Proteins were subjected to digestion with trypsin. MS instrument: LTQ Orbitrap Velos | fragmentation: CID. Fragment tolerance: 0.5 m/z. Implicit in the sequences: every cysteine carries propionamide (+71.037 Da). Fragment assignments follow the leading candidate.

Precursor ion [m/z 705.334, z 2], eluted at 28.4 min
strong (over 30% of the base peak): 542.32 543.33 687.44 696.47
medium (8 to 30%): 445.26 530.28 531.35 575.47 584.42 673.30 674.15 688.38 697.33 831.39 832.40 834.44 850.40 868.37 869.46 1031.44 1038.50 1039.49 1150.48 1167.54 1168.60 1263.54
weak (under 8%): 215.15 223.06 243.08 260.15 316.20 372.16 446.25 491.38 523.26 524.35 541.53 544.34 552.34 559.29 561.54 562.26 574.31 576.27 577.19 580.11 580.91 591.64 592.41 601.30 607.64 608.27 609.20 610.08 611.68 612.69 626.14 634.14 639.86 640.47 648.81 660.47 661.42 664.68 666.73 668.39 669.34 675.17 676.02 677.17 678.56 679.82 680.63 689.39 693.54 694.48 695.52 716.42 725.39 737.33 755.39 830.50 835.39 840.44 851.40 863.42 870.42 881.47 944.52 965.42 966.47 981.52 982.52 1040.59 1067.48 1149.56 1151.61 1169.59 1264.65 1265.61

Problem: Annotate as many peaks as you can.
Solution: 260.15 [y2+], 445.26 [y4+], 542.32 [y5+], 834.44 [y7+], 981.52 [y8+], 1038.50 [y9+], 1167.54 [y10+], 584.42 [y10++], 372.16 [b3+], 868.37 [b7+], 965.42 [b8+], 1150.48 [b10+], 1263.54 [b11+], 1149.56 [y10-H2O+], 575.47 [y10-H2O++], 850.40 [b7-H2O+], 215.15 [a2+], 687.44 [y6-H2O+ or b6-H2O+], 696.47 [precursor-H2O++], 446.25 [y4+ isotope], 543.33 [y5+ isotope], 835.39 [y7+ isotope], 851.40 [b7-H2O+ isotope], 869.46 [b7+ isotope], 982.52 [y8+ isotope], 1039.49 [y9+ isotope], 1151.61 [b10+ isotope], 1168.60 [y10+ isotope], 1264.65 [b11+ isotope]

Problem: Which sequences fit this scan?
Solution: IEEGM[+15.9949]EYPGQIK
Estimated probability: 99%